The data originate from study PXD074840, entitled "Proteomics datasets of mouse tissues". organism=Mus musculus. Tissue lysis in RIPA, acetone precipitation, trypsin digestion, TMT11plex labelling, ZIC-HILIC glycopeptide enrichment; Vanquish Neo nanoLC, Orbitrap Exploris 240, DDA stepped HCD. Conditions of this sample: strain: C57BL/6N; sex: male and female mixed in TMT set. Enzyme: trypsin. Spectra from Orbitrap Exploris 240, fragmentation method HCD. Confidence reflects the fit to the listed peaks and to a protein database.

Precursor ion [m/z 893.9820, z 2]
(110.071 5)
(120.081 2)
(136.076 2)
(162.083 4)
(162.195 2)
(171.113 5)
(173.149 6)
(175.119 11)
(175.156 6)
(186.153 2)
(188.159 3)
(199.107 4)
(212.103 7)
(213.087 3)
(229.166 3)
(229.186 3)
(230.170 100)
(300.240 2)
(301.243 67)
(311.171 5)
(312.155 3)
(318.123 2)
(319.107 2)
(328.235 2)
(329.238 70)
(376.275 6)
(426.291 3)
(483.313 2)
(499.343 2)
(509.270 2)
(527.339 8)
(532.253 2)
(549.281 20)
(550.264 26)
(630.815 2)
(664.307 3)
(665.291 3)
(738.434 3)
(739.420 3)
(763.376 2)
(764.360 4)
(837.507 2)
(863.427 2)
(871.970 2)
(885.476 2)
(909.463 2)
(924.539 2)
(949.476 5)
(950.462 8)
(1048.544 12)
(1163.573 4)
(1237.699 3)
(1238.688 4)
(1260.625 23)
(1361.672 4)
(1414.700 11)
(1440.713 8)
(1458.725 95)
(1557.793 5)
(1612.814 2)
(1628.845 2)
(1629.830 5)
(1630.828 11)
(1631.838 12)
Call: no confident match
Measured neutral mass: 1785.949 Da